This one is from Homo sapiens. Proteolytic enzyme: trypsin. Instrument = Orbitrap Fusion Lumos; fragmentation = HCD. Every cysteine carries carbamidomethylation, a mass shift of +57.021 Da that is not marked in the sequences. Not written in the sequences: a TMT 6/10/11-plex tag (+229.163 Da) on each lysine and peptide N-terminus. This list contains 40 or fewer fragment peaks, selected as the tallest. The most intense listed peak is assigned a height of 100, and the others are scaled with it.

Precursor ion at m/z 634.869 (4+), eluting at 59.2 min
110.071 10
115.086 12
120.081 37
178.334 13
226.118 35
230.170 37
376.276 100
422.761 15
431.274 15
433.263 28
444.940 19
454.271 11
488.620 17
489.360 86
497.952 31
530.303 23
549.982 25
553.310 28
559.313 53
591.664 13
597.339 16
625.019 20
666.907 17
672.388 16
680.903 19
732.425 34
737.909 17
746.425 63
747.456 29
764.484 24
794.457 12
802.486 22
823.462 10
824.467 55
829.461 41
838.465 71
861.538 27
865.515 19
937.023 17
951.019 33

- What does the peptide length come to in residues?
  15 amino acid residues.

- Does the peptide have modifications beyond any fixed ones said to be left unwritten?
  Affirmative: deamidation on N3.

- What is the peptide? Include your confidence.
  YKN(deam)REPLMPSPQFIK, 99%

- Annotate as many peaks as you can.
  376.276 (y1+), 489.360 (y2+), 838.465 (b10++), 746.425 (b8++), 559.313 (b10+++), 829.461 (b10-H2O++), 120.081 (immonium F), 230.170 (tag ion), 226.118 (int. PQ), 951.019 (b12++), 497.952 (b8+++), 747.456 (y4-NH3+), 433.263 (b3++), 861.538 (y5+), 764.484 (y4+), 530.303 (b9+++), 680.903 (b7++), 865.515 (b3+), 737.909 (b8-NH3++), 672.388 (b7-NH3++), 431.274 (y5++), 422.761 (y5-NH3++), 591.664 (b11+++), 454.271 (b7+++)

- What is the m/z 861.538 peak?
  The peak at m/z 861.538 is y5+: the last 5 residues (PQFIK), charge 1+.

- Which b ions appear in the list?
  b3, b7, b8, b9, b10, b11 and b12.

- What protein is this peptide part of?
  Mitochondrial import receptor subunit TOM70 (TOMM70, O94826), residues 244 to 258.